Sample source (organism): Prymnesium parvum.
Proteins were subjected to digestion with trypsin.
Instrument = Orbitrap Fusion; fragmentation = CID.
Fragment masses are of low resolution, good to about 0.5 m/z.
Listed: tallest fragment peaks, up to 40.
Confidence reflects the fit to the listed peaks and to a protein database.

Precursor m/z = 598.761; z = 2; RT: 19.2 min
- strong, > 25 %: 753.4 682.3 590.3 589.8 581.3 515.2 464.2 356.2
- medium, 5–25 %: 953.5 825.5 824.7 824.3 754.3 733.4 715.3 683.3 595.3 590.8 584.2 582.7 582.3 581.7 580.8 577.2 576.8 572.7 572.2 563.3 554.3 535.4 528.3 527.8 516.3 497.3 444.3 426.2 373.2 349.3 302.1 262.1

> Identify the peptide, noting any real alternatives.
1. AATEAASMDSSR - near certain

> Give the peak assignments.
prec-H2O²⁺ = 589.8, y6 = 682.3, b6 = 515.2, y7 = 753.4, b4-NH3 = 356.2, y4 = 464.2, y3 = 349.3, b4 = 373.2, b6-H2O = 497.3, b5 = 444.3, y10²⁺ = 527.8, y6 isotope = 683.3, b5-H2O = 426.2, y11-H2O²⁺ = 554.3, y8 = 824.3, y11²⁺ = 563.3, b7-H2O = 584.2, y5 = 595.3, y9 = 953.5, b8-H2O = 715.3, y5-H2O = 577.2, y7 isotope = 754.3, y2 = 262.1, b8 = 733.4, b6 isotope = 516.3